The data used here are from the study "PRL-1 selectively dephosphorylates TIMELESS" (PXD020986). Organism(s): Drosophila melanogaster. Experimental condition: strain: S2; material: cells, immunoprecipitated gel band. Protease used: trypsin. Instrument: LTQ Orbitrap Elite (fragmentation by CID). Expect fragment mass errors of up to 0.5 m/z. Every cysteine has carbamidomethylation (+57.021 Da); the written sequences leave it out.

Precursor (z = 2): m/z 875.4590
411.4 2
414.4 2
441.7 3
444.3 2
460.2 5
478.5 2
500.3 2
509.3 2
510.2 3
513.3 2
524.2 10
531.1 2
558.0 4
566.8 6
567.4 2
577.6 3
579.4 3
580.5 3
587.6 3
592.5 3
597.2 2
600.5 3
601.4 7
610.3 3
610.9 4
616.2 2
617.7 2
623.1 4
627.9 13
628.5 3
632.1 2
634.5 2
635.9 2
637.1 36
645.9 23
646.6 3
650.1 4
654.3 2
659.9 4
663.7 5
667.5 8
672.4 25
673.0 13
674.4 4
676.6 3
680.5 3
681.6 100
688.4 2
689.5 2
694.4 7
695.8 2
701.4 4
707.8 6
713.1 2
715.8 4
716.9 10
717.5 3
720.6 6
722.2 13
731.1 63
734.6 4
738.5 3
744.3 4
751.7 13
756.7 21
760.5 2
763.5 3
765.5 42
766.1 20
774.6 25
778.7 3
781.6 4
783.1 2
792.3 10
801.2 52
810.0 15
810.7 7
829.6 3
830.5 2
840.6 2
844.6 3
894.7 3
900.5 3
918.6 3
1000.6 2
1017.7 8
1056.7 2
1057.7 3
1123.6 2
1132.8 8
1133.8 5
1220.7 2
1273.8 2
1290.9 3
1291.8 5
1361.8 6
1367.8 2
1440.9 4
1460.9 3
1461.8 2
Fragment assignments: 1056.7 = y11, 1440.9 = y15, 756.7 = y16++, 411.4 = b4, 694.4 = b7, 781.6 = b8, 918.6 = b9, 1017.7 = b10, 1132.8 = b11, 1290.9 = b13, 645.9 = b13++, 1361.8 = b14, 681.6 = b14++, 1460.9 = b15, 731.1 = b15++, 774.6 = b16++, 810.0 = b17++, 763.5 = b8-H2O, 900.5 = b9-H2O, 637.1 = b13-H2O++, 722.2 = b15-H2O++, 765.5 = b16-H2O++, 801.2 = b17-H2O++, 1133.8 = b11 isotope, 1461.8 = b15 isotope
Likeliest peptide: HTATGIISHVDSAAVSAL
Estimated confidence: 0.99
Modified residues: none; Calculated monoisotopic mass: 1748.9057 Da; Cleavages seen: 13 of 17; Protein: Period circadian protein (per, P07663); Neutral mass: 1748.903 Da; Peptide ends: one end was not made by the enzyme; Order not fixed by the main ion series: H1-T2, G5-I7, S12-A13